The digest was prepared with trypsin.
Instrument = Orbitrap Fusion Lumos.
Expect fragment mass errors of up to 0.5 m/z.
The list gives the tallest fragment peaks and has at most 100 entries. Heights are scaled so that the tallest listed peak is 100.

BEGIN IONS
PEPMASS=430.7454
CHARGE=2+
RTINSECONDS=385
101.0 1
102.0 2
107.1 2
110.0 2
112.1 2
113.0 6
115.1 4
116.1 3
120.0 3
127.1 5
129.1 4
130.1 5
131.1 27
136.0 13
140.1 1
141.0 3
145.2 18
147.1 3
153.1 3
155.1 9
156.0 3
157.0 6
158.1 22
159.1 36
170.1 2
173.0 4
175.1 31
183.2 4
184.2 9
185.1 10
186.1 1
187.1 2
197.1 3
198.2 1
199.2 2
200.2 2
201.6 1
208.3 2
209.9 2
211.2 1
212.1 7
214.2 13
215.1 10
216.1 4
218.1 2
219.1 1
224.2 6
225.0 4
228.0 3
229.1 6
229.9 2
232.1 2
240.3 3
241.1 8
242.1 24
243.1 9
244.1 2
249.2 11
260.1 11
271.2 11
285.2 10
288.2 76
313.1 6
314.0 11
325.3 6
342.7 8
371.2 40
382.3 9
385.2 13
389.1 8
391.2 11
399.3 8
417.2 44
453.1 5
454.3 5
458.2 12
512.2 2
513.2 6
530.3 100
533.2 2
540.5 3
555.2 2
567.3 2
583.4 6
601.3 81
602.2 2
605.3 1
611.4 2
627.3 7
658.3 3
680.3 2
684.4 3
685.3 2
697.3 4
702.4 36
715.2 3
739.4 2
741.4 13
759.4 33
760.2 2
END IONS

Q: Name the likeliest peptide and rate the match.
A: TGTALEIR (confidence 99%)

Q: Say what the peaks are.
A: 131.1 = a2, 141.0 = b2-H2O, 158.1 = y1-NH3, 159.1 = b2, 175.1 = y1, 242.1 = b3-H2O, 260.1 = b3, 271.2 = y2-NH3, 288.2 = y2, 313.1 = b4-H2O, 342.7 = y6-H2O^2, 399.3 = y3-H2O, 417.2 = y3, 530.3 = y4, 583.4 = y5-H2O, 601.3 = y5, 602.2 = y5 iso1, 684.4 = y6-H2O, 702.4 = y6, 741.4 = y7-H2O, 759.4 = y7